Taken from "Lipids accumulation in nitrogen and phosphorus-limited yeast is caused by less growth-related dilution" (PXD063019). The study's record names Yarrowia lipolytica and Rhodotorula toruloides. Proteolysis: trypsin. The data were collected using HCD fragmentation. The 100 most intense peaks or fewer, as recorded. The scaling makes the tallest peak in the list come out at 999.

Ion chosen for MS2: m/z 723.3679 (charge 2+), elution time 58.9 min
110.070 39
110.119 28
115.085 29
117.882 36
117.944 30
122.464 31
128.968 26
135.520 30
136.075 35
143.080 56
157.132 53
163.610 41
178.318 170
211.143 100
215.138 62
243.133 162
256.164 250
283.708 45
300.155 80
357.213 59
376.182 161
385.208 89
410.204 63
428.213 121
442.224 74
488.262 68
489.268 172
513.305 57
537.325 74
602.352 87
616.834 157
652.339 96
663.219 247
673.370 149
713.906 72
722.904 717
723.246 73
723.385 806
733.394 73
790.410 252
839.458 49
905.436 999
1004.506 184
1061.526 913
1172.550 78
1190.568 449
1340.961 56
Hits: {"AAIEGVN(deam)GMLLNDK": "very strong, 99%"}
PTMs: deamidation on N7; Formula: C61H104N16O22S; Intensity explained: 56%; Cleavages seen: 10 of 13; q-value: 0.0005
Fragment assignments:
376.182,y3
489.268,y4
602.352,y5
733.394,y6
790.410,y7
905.436,y8
1004.506,y9
1061.526,y10
1190.568,y11
652.339,y12++
143.080,b2
256.164,b3
385.208,b4
442.224,b5
1172.550,y11-H2O
115.085,a2
357.213,a4
215.138,int(IE-CO)
243.133,int(IE)
300.155,int(IEG)